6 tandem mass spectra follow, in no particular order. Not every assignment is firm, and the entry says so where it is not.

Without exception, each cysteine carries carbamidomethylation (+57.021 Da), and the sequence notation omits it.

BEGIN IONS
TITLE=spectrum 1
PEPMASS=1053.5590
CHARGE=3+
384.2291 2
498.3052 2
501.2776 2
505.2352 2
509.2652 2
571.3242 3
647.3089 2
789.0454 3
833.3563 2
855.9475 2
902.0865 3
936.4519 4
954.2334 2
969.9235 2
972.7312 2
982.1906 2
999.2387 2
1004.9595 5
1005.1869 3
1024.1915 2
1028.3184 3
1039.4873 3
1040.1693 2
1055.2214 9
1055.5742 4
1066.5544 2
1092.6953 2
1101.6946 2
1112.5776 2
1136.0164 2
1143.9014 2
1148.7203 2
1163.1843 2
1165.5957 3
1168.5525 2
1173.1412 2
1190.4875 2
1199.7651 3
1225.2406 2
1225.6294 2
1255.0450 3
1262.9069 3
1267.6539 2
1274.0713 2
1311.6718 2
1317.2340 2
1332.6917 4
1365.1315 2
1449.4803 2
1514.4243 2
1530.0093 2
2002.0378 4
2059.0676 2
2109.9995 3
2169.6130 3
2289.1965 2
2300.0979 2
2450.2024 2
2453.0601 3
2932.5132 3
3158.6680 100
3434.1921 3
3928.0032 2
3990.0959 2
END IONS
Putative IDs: unidentified
Measured neutral mass: 3157.655 Da

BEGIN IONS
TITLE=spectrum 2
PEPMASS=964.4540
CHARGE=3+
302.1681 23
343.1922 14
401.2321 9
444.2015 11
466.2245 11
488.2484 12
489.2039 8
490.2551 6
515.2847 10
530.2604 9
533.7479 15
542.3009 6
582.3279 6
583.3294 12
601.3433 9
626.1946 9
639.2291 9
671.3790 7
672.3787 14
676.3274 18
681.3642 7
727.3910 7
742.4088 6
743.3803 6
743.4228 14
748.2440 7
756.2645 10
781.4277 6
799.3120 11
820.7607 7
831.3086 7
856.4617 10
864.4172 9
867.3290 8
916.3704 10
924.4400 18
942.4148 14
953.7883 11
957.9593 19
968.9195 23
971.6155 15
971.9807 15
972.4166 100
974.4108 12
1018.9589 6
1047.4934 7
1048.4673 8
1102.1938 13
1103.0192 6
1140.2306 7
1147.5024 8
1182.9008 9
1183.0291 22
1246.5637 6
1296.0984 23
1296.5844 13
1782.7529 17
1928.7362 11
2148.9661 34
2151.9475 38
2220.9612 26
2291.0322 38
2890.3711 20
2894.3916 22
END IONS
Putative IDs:
1. TSIVQAAAGGVPGGGSN[+0.9840]N[+0.9840]GKTPVCHQCHK 65%
2. TSIVQAAAGGVPGGGSNN[+0.9840]GKTPVCHQ[+0.9840]CHK 10%
3. another sequence or form 25%
Measured neutral mass: 2890.340 Da
What each peak is, assuming the first:
- 444.2015: y3+
- 676.3274: y11++
- 1782.7529: y16+
- 968.9195: y18++
- 2220.9612: y22+
- 302.1681: b3+
- 401.2321: b4+
- 671.3790: b7+
- 742.4088: b8+
- 856.4617: b10+
- 582.3279: b6-H2O+
- 781.4277: b9-H2O+
- 1296.0984: b27-NH3++

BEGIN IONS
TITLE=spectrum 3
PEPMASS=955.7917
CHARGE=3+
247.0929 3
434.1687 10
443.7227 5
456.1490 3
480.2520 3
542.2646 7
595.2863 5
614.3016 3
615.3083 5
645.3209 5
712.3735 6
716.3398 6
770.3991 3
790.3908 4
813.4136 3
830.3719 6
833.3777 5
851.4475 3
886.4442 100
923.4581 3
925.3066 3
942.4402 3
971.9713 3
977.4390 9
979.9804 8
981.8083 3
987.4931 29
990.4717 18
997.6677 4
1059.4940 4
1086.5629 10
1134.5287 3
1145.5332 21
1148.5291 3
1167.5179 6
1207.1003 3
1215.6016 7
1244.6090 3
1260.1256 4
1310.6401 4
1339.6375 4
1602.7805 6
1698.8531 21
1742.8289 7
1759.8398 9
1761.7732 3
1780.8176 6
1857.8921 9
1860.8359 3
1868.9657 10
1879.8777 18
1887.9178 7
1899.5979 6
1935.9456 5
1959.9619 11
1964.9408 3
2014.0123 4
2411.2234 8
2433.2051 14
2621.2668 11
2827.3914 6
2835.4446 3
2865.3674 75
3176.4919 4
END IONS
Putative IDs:
1. NMTSPIADFPAPPPYSAVTPPPDAFSR and a sodium ion in place of a proton (+21.982 Da), position not fixed by the fragments 40%
2. another sequence or form 60%
Measured neutral mass: 2864.353 Da
What each peak is:
- 480.2520: y4+
- 595.2863: y5+
- 886.4442: y8+
- 443.7227: y8++
- 987.4931: y9+
- 1086.5629: y10+
- 1698.8531: y16+
- 2014.0123: y19+
- 1260.1256: y24++
- 1310.6401: y25++
- 434.1687: b4+
- 1167.5179: b11+
- 614.3016: y12-NH3++
- 1761.7732: b17-H2O+
- 2865.3674: precursor+
- 542.2646: PPPYS internal

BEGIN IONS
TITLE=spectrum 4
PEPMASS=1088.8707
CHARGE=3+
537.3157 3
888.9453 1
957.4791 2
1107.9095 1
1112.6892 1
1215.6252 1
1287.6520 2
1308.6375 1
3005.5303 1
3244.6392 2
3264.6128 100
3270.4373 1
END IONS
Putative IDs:
1. MQHLNPDPQLIPEQITTDITPECLVSPR with a sodium ion in place of a proton (+21.982 Da); the site is not settled 40%
2. another sequence or form 60%
Measured neutral mass: 3263.590 Da
What each peak is:
- 957.4791: y8+
- 1308.6375: y11+
- 3005.5303: y26+
- 1287.6520: b11+
- 3264.6128: precursor+

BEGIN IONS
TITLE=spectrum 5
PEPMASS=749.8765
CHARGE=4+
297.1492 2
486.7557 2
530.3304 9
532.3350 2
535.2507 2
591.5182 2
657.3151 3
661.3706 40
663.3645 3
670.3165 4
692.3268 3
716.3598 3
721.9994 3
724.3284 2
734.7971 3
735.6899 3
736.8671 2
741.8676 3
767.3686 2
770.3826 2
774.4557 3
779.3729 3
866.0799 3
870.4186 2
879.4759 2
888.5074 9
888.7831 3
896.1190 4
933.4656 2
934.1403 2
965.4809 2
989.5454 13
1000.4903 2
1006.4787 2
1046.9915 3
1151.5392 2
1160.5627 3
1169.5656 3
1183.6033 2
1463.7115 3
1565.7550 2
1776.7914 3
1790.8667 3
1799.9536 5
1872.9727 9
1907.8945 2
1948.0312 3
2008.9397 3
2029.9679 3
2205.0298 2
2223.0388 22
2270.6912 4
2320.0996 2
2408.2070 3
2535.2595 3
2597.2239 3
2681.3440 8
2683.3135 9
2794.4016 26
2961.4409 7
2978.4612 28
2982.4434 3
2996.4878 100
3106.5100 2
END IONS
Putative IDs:
1. NSLFEYQKNN[+0.9840]KDSHSLTTNIMEILR 25%
2. N[+0.9840]SLFEYQKNNKDSHSLTTNIMEILR 25%
3. NSLFEYQKN[+0.9840]NKDSHSLTTNIMEILR 20%
4. NSLFEYQ[+0.9840]KNNKDSHSLTTNIMEILR 10%
5. another sequence or form 20%
Measured neutral mass: 2995.477 Da
What each peak is, assuming the first:
- 530.3304: y4+
- 661.3706: y5+
- 774.4557: y6+
- 888.5074: y7+
- 989.5454: y8+
- 879.4759: y15++
- 1872.9727: y16+
- 2535.2595: y21+
- 2223.0388: b19+
- 779.3729: b20+++
- 866.0799: b22+++
- 486.7557: y8-NH3++
- 1776.7914: b15-NH3+
- 2205.0298: b19-H2O+
- 2996.4878: precursor+

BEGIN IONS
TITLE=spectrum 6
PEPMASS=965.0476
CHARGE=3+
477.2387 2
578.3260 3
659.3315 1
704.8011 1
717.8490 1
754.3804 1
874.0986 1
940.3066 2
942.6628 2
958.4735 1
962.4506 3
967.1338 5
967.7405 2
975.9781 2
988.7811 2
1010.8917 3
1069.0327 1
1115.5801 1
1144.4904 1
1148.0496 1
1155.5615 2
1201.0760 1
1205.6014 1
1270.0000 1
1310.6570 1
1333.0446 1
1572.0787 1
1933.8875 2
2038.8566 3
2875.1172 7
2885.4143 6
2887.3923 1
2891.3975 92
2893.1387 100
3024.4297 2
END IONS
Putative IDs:
1. NNEEWTVDSCTECHCQNSVTICK, carrying a sodium ion in place of a proton (+21.982 Da) at an undetermined site 40%
2. another sequence or form 60%
Measured neutral mass: 2892.121 Da
What each peak is:
- 1010.8917: y16++
- 1333.0446: y21++
- 2893.1387: precursor+

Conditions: The sample is from Homo sapiens. The protein sample was treated with trypsin for digestion. Acquisition instrument: timsTOF Pro. These are deconvoluted peaks, so an ion of higher charge, the precursor included, can appear at its 1+ m/z.